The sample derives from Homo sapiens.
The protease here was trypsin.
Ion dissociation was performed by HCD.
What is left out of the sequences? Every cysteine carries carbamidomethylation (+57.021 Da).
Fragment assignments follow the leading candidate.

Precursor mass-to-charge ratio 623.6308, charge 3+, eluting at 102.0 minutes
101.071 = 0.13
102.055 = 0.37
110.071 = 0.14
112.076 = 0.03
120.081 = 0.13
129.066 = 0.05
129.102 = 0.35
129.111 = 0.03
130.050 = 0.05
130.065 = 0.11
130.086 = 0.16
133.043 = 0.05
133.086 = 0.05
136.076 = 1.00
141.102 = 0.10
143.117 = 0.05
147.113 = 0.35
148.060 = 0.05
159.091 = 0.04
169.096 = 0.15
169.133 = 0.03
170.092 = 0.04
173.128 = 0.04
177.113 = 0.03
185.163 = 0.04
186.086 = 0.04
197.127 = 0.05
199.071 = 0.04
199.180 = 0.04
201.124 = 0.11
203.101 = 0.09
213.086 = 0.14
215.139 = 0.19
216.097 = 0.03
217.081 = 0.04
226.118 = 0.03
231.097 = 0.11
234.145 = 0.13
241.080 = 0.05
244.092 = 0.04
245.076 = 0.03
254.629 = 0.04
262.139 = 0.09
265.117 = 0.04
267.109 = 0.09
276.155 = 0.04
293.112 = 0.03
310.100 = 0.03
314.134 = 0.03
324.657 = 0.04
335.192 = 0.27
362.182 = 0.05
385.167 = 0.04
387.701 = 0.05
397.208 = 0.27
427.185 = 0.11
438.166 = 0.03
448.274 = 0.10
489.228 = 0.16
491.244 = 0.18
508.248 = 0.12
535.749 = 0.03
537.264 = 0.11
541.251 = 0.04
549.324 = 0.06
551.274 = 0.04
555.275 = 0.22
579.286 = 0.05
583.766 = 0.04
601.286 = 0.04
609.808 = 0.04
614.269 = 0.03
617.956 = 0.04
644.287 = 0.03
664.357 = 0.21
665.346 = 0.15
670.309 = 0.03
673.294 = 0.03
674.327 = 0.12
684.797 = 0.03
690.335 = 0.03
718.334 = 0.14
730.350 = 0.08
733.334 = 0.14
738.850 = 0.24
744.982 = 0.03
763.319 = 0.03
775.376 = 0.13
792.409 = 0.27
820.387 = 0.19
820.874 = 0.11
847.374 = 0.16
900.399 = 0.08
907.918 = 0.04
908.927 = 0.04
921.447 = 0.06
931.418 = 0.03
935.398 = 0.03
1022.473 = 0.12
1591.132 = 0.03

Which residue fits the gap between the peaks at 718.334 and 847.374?
The spacing comes out at 129.040. That corresponds to glutamate (E), residue mass 129.043.

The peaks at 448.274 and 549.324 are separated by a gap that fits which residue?
The distance between the peaks is 101.050, which fits the residue mass of threonine (T), 101.048.

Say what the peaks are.
147.113,y1
234.145,y2
335.192,y3
448.274,y4
549.324,y5
664.357,y6
792.409,y7
921.447,y8
169.096,b2
397.208,b4
555.275,b6
718.334,b7
847.374,b8
129.102,y1-H2O
130.086,y1-NH3
159.091,y3-H2O++
775.376,y7-NH3
387.701,y7-H2O++
537.264,b6-H2O
141.102,a2
617.956,prec-NH3+++
197.127,internal TI-H2O
199.071,internal DT-H2O
203.101,internal ET-CO
213.086,internal ET-H2O
215.139,internal TI
216.097,internal QD-CO
217.081,internal DT
231.097,internal ET
244.092,internal QD
265.117,internal YE-CO
293.112,internal YE
101.071,Imm-Q
102.055,Imm-E
136.076,Imm-Y

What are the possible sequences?
PALDTGYETEQDTITSK, probability 99%

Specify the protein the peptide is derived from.
Semaphorin-4D (SEMA4D, Q92854), residues 809 to 825.

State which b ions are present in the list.
b2, b4, b6, b7 and b8.

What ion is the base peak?
The m/z 136.076 peak is Imm-Y, meaning the immonium ion of tyrosine.

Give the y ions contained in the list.
y1, y2, y3, y4, y5, y6, y7 and y8.